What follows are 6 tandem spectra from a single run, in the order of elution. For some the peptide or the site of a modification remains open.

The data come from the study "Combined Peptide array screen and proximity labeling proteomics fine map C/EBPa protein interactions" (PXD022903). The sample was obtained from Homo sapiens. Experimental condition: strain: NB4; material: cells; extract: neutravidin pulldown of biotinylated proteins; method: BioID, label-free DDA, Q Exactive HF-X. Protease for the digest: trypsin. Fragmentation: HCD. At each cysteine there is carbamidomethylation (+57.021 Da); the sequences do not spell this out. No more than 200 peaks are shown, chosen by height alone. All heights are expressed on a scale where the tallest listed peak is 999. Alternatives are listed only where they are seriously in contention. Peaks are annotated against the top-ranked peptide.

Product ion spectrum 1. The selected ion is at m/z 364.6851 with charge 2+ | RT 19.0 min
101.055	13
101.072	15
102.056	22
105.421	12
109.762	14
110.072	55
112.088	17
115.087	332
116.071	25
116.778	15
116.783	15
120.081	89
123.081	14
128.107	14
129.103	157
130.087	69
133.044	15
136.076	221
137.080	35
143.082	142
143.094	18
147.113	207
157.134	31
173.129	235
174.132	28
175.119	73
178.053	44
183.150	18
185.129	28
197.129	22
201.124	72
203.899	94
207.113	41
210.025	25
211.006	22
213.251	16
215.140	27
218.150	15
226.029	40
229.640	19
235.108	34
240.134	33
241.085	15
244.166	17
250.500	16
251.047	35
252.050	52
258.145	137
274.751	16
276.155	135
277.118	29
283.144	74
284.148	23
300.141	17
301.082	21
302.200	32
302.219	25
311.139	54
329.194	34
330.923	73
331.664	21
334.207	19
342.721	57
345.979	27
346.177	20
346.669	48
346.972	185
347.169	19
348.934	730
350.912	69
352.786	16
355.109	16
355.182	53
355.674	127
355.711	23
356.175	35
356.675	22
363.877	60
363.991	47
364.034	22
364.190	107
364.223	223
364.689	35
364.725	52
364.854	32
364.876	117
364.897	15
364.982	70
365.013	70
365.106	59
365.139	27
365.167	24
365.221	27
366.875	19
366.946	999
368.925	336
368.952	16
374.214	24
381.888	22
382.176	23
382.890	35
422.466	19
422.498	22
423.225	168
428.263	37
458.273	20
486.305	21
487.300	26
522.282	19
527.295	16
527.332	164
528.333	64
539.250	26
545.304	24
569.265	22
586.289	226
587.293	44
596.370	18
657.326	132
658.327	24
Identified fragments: -
Peptide matches: no reliable match

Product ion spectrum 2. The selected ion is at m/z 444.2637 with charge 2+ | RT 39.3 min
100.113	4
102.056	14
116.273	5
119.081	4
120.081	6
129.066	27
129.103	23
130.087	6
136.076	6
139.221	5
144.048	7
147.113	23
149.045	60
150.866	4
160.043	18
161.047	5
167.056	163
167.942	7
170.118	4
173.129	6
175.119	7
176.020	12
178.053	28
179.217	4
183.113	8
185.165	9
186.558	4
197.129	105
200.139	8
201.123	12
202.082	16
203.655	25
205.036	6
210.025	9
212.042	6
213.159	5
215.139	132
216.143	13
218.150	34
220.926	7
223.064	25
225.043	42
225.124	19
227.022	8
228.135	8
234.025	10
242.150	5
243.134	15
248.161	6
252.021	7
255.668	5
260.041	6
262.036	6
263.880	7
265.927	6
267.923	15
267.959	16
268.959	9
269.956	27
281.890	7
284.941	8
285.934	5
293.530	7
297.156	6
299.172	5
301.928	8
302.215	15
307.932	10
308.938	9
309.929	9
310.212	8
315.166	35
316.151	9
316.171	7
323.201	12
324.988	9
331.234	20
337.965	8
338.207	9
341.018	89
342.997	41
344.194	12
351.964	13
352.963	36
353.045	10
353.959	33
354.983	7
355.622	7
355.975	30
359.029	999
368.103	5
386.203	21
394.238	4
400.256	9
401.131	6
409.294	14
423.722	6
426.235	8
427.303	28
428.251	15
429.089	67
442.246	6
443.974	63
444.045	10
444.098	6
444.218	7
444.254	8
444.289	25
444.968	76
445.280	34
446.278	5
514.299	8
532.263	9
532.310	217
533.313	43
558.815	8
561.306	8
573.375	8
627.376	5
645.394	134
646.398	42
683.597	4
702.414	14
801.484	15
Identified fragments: 147.11 is y1 +K | 218.15 is y2 +A | 331.23 is y3 +L | 532.31 is y5 +SN | 645.39 is y6 +I | 323.20 is y6++ | 243.13 is b2 +EI | 129.10 is y1-H2O | 130.09 is y1-NH3 | 200.14 is y2-H2O | 201.12 is y2-NH3 | 428.25 is y4-NH3 | 514.30 is y5-H2O | 225.12 is b2-H2O | 338.21 is b3-H2O | 102.06 is a1 | 215.14 is a2 | 297.16 is int. ISN-H2O | 299.17 is int. NLA | 315.17 is int. ISN | 386.20 is int. SNLA | 216.14 is a2 isotope | 316.17 is int. ISN isotope | 533.31 is y5 isotope | 646.40 is y6 isotope
Peptide matches:
1) EIISNLAK: probable
Modified residues: none
Error: +0.5 ppm
Intensity explained: 25%
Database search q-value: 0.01
Protein match: Splicing factor 3B subunit 1 (SF3B1, O75533)

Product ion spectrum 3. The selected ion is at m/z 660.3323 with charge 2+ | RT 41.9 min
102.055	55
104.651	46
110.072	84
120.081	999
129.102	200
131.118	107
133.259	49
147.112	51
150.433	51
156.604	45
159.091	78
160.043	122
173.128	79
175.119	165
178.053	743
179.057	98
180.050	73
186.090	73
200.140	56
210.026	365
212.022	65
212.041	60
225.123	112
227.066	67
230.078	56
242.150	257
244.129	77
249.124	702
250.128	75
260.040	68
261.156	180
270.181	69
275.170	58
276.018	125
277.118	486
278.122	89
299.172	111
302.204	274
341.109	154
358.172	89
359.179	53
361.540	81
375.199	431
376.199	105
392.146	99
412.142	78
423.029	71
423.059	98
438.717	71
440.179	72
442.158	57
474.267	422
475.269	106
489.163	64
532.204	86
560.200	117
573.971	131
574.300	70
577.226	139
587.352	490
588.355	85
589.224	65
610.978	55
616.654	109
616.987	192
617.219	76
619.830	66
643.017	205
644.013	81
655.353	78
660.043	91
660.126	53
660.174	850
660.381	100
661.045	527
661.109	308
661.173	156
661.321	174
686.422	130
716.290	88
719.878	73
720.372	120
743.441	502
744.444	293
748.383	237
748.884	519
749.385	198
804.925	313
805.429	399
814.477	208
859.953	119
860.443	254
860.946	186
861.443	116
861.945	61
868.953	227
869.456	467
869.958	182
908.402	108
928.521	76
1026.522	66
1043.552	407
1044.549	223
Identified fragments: -
Peptide matches: no reliable match

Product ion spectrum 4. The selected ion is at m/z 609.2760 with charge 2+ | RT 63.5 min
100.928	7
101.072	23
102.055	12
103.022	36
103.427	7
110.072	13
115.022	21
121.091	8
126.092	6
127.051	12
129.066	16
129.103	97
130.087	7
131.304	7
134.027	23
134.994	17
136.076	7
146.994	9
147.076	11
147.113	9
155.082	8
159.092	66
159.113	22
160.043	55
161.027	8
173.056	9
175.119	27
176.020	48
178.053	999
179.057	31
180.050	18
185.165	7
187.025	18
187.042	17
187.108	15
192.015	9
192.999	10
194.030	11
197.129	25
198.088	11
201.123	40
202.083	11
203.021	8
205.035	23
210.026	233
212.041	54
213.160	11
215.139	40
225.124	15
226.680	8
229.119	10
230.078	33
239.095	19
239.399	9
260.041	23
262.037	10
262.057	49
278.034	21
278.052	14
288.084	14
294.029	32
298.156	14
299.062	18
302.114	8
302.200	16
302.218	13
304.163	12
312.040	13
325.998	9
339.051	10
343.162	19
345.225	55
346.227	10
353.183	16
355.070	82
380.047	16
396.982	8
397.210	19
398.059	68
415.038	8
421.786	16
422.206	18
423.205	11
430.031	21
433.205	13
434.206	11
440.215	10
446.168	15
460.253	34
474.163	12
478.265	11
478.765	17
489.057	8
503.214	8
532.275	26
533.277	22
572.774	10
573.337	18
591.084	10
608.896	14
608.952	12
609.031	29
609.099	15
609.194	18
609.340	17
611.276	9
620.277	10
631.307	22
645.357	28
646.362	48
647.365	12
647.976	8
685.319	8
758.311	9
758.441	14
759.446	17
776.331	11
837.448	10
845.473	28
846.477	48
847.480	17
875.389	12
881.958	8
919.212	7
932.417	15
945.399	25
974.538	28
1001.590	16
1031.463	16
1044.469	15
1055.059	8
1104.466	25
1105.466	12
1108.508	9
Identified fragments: -
Peptide matches: no reliable match

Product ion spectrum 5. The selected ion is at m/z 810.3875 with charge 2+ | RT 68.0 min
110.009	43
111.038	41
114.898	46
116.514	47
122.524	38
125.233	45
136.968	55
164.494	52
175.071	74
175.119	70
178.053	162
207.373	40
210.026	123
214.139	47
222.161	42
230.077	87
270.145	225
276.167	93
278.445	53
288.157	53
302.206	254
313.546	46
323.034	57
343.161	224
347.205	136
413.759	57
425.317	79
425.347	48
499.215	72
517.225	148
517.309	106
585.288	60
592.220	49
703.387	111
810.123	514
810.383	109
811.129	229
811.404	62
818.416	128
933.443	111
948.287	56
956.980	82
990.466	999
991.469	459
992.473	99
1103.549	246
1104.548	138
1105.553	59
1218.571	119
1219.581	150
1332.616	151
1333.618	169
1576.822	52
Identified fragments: -
Peptide matches: no confident match

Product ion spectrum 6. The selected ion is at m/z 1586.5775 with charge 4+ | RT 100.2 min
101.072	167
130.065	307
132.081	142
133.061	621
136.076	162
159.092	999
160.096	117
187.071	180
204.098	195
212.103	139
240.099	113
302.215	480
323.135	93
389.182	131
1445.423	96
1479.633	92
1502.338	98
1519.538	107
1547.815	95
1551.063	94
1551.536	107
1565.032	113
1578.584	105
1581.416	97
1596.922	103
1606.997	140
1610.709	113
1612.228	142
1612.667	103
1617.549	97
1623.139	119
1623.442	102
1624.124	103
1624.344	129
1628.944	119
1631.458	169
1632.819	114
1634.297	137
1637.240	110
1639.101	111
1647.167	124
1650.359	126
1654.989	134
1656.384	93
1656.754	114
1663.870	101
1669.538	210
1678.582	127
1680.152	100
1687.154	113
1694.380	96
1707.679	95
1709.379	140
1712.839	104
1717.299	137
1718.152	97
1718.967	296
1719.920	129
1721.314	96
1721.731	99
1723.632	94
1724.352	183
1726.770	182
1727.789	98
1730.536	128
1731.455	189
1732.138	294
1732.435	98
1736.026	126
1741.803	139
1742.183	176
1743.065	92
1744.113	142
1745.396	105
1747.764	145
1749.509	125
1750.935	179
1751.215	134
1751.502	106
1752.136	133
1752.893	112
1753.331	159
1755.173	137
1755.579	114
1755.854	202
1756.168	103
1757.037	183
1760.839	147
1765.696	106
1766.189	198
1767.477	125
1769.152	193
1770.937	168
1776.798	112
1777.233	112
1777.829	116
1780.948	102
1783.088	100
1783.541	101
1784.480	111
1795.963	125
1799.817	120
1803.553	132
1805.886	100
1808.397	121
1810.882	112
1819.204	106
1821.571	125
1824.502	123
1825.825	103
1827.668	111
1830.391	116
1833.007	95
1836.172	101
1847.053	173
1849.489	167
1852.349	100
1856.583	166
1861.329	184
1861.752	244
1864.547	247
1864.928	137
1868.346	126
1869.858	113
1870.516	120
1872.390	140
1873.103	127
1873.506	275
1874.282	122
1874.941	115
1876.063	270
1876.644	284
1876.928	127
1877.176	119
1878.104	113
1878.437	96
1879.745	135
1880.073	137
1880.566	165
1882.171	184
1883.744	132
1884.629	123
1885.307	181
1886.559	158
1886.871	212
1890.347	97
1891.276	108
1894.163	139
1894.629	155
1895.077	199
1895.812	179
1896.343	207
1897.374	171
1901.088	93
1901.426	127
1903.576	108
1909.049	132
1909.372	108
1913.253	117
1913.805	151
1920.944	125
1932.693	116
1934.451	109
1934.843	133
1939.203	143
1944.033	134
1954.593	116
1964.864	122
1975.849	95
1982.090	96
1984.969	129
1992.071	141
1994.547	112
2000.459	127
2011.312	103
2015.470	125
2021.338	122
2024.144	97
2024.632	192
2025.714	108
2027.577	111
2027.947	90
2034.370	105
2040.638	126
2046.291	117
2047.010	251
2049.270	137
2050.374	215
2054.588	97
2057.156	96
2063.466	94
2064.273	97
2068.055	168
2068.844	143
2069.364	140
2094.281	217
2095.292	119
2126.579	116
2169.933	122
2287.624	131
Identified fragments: -
Peptide matches: unassigned